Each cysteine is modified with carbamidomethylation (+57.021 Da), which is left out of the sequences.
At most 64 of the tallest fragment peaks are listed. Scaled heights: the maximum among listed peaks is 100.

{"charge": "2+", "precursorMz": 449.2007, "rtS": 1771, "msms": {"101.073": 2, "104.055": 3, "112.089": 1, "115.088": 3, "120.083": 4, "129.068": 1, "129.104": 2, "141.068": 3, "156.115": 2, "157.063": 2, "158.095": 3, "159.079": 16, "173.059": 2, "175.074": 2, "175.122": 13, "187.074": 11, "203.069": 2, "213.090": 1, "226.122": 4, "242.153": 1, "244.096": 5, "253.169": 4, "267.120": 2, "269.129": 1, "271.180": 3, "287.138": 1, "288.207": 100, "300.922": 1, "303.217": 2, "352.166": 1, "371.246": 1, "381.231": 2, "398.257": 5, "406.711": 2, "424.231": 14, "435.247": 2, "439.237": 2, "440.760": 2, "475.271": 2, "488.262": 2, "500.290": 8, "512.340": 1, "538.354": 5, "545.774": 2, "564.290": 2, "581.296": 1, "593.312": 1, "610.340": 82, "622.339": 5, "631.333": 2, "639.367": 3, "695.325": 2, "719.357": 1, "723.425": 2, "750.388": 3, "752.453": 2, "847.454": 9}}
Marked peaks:
175.122 → y(1)
435.247 → y(3)
564.290 → y(4)
203.069 → b(2)
158.095 → y(1)-NH3
371.246 → y(3)-CH4SO
500.290 → y(4)-CH4SO
631.333 → y(5)-CH4SO
175.074 → a(2)
104.055 → imm. M
112.089 → imm. R-NH3
Ranking:
#1 SDMEIM[Oxidation]R: 90%
Theoretical neutral mass: 896.3732 Da | Error: +15.2 ppm | Share of listed intensity explained: 11% | Backbone bonds with an ion: 4 of 6 | Organism: Brochothrix thermosphacta

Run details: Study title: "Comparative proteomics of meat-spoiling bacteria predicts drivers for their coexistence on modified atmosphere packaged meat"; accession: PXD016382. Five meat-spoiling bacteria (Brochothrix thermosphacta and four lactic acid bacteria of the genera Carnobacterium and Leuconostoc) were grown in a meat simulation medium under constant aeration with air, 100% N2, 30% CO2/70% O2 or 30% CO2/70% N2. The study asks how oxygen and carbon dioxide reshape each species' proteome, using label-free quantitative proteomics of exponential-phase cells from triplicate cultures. Sample conditions: material: bacterial cells; medium: meat simulation medium; time: exponential growth phase. Proteolytic enzyme: trypsin. The fragmentation method was HCD, and the measurements were made on Q Exactive HF-X.